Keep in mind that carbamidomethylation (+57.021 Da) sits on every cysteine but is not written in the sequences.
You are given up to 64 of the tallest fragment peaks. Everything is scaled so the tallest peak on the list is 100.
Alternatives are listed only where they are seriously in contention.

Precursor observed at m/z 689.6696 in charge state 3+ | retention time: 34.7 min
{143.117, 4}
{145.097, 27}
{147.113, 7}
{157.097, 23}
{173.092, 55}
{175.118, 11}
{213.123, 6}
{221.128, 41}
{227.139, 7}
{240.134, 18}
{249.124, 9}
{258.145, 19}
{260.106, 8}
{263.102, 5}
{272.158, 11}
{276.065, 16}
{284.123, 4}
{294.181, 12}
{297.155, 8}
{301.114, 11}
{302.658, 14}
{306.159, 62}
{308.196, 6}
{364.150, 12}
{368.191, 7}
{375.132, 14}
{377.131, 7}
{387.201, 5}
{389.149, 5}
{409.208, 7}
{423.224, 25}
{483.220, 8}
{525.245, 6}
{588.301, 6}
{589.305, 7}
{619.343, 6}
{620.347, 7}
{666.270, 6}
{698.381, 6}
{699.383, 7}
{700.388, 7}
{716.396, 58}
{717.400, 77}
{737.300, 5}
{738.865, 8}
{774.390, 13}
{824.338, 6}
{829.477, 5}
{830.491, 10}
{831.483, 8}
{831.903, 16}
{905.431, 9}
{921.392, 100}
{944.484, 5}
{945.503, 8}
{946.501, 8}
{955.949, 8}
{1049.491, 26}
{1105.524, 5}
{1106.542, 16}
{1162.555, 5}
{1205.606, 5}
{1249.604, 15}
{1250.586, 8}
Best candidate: GVTFDAGGISIKPSAGMGDMR
ID confidence: 99%
Modifications: none | Calculated mass: 2065.9925 Da | Bonds covered: 14 of 20 | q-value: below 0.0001 | Measured neutral mass: 2065.987 Da | Stretches of unproven order: G1-V2, G7-I9, G16-D19
Peak identities:
b2 157.097
y1 175.118
b3-H2O 240.134
b3 258.145
int AGM 260.106
int DAGG 301.114
y2 306.159
int TFD 364.150
b4-H2O 387.201
y10 2+ 525.245
y6 666.270
y7 737.300
y15 2+ 738.865
y16 2+ 774.390
y8 824.338
y17 2+ 831.903
b10 905.431
y9 921.392
y19 2+ 955.949
y10 1049.491
y11 1162.555
y12 1249.604
Further peaks fit a co-eluting peptide: TAVCDIPPIDFK, charge 2, m/z 688.35; its peaks: y1 147.113, b2 173.092, b3 272.158, y2 294.181, y3 409.208, y5 619.343, y6 716.396, y7 829.477

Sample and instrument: Sample organism: Echinococcus multilocularis. The sample: material: metacestode vesicle tissue; method: nanoLC C18, Q Exactive, data-dependent label-free. Proteolysis was carried out with trypsin. The fragments were produced by HCD.